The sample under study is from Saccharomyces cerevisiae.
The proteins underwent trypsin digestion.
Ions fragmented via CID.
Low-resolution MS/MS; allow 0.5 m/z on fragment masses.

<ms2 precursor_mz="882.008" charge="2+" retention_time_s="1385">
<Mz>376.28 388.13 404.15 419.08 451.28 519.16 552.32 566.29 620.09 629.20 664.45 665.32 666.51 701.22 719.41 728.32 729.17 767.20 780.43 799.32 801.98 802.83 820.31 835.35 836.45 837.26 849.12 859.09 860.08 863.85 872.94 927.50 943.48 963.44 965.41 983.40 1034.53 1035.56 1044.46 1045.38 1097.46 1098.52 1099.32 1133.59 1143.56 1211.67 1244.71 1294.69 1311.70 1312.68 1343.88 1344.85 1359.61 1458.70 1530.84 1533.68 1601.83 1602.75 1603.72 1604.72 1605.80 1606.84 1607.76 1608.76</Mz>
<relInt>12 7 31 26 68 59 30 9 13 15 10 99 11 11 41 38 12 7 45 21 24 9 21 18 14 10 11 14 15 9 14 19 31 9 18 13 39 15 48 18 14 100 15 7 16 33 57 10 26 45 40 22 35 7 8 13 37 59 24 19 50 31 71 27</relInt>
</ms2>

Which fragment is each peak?
451.28 [y1 +K[iTRAQ8plex]]; 552.32 [y2 +T]; 665.32 [y3 +L]; 780.43 [y4 +D]; 943.48 [y5 +Y]; 1044.46 [y6 +T]; 1143.56 [y7 +V]; 1244.71 [y8 +T]; 1359.61 [y9 +D]; 404.15 [b1 +[iTRAQ8plex]-V]; 519.16 [b2 +D]; 719.41 [b4 +TV]; 820.31 [b5 +T]; 983.40 [b6 +Y]; 1098.52 [b7 +D]; 1211.67 [b8 +L]; 1312.68 [b9 +T]; 701.22 [b4-18]; 965.41 [b6-18]; 1294.69 [b9-18]; 376.28 [a1]; 872.94 [prec-18^2]; 666.51 [y3+i]; 1045.38 [y6+i]; 1099.32 [b7+i]

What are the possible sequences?
[iTRAQ8plex]-VDTVTYDLTK[iTRAQ8plex] [confident]

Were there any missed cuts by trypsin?
No.

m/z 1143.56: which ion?
The ion at m/z 1143.56 is y7, corresponding to the last 7 residues (VTYDLTK), charge 1+.

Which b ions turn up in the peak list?
b1, b2, b4, b5, b6, b7, b8 and b9.